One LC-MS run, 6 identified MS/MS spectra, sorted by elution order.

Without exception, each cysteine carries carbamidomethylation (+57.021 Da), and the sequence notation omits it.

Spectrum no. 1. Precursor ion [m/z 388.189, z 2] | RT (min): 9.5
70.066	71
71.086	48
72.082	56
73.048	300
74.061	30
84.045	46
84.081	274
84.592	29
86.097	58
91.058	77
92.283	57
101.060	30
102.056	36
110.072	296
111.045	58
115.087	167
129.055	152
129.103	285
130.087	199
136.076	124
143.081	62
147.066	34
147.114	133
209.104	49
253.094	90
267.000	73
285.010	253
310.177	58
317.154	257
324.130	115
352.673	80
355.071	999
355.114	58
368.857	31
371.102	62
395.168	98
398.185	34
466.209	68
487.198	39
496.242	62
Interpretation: AAHDAYK (99%)
Backbone bonds with an ion: 6 of 6
Labelled peaks: 84.081 [K-NH3 immonium], 110.072 [H immonium], 115.087 [a2], 129.103 [y1-H2O], 130.087 [y1-NH3], 136.076 [Y immonium], 143.081 [b2], 147.114 [y1], 310.177 [y2], 317.154 [y5^2+], 324.130 [int AHD], 352.673 [y6^2+], 395.168 [b4], 466.209 [b5], 487.198 [int HDAY], 496.242 [y4]

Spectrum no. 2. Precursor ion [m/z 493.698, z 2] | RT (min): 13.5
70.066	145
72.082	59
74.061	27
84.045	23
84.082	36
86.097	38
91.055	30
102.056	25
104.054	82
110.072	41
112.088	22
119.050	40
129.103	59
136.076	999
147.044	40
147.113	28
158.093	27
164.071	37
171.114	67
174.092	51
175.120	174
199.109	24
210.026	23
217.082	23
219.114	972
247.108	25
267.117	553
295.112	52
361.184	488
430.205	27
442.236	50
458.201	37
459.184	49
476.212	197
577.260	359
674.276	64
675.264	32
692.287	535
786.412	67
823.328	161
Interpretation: YMDTN(deam)GER (99%)
Backbone bonds with an ion: 6 of 7
Labelled peaks: 74.061 [T immonium], 84.045 [E-H2O immonium], 102.056 [E immonium], 104.054 [M immonium], 112.088 [R-NH3 immonium], 136.076 [Y immonium], 158.093 [y1-NH3], 175.120 [y1], 217.082 [int DT], 267.117 [a2], 295.112 [b2], 361.184 [y3], 458.201 [y4-H2O], 459.184 [y4-NH3], 476.212 [y4], 577.260 [y5], 674.276 [y6-H2O], 675.264 [y6-NH3], 692.287 [y6], 823.328 [y7]

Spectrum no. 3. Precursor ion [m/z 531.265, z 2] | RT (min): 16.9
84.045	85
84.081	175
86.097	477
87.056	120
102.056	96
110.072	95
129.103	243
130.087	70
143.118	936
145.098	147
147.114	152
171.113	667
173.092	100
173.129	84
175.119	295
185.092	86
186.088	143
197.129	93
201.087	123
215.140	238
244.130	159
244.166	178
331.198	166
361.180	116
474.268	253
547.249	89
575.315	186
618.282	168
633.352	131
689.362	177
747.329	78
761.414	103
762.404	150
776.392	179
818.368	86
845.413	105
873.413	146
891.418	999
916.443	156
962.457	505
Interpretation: VAS(fo)SNTGLER (90%)
Backbone bonds with an ion: 7 of 9
Labelled peaks: 84.045 [E-H2O immonium], 86.097 [L/I immonium], 87.056 [N immonium], 102.056 [E immonium], 143.118 [a2], 171.113 [b2], 175.119 [y1], 474.268 [y4], 575.315 [y5], 689.362 [y6], 776.392 [y7], 873.413 [y8-H2O], 891.418 [y8], 962.457 [y9]

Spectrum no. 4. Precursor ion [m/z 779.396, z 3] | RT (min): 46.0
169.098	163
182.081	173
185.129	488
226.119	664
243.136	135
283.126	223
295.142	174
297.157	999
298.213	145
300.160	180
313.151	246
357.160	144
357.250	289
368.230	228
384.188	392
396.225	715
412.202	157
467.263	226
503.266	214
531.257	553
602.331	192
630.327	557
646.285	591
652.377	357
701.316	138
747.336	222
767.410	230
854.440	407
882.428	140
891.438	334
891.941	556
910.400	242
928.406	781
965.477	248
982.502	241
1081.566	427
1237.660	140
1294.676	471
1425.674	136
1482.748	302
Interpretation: ALLEGAPAMGMGGVVQSN(deam)GTHPIK (99%)
Backbone bonds with an ion: 11 of 23
Labelled peaks: 185.129 [b2], 226.119 [int GAP], 297.157 [int GAPA], 298.213 [b3], 357.160 [int PAMG], 357.250 [y3], 767.410 [y7], 854.440 [b9], 882.428 [y18-H2O^2+], 891.438 [y18^2+], 891.941 [y18^2+ M+1], 965.477 [y9-NH3], 982.502 [y9], 1081.566 [y10], 1237.660 [y12], 1294.676 [y13], 1482.748 [b16]

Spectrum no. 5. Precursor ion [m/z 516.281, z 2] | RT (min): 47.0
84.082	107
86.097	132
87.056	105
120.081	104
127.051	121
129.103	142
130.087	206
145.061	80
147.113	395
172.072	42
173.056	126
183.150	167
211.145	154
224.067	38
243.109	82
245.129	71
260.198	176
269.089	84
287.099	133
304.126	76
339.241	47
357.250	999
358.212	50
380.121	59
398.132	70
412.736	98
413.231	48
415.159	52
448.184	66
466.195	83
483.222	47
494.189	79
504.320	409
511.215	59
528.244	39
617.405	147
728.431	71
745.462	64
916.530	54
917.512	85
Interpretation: N(deam)GNQLFPLK (85%); alternatively NGN(deam)QLFPLK (10%)
Backbone bonds with an ion: 8 of 8
Labelled peaks (best match): 84.082 [K-NH3 immonium], 86.097 [L/I immonium], 87.056 [N immonium], 120.081 [F immonium], 129.103 [y1-H2O], 130.087 [y1-NH3], 145.061 [a2], 147.113 [y1], 172.072 [int GN], 173.056 [b2], 183.150 [int PL-CO], 211.145 [int PL], 243.109 [int NQ], 245.129 [int FP], 260.198 [y2], 269.089 [b3-H2O], 287.099 [b3], 339.241 [y3-H2O], 357.250 [y3], 358.212 [int LFP], 398.132 [b4-NH3], 415.159 [b4], 504.320 [y4], 511.215 [b5-NH3], 528.244 [b5], 617.405 [y5], 728.431 [y6-NH3], 745.462 [y6], 916.530 [y8]

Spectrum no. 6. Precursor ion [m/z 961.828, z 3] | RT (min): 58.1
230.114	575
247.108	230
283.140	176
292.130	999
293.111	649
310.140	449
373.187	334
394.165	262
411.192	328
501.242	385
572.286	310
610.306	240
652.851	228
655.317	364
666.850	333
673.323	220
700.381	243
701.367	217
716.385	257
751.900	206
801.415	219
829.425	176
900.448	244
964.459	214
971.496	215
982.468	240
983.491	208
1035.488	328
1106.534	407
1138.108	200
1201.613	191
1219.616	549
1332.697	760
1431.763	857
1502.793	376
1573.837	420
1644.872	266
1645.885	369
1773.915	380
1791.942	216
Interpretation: ATTNDGLGPHAALLVAAAEKPFQQATQY (99%)
Backbone bonds with an ion: 15 of 27
Labelled peaks: 230.114 [int TQ], 292.130 [y2-H2O], 293.111 [y2-NH3], 310.140 [y2], 373.187 [int PFQ], 394.165 [y3-NH3], 411.192 [y3], 572.286 [int PFQQA], 610.306 [b13^2+], 655.317 [b7-H2O], 666.850 [b14^2+], 673.323 [b7], 716.385 [b15^2+], 751.900 [b16^2+], 964.459 [b10], 982.468 [y8], 1035.488 [b11], 1106.534 [b12], 1201.613 [b24^2+], 1219.616 [b13], 1332.697 [b14], 1431.763 [b15], 1502.793 [b16], 1573.837 [b17], 1644.872 [b18], 1645.885 [b18 M+1], 1773.915 [b19]

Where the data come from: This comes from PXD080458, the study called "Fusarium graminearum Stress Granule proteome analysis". Derived from Fusarium graminearum. Digestion protease: trypsin. The mass spectrometer was Q Exactive.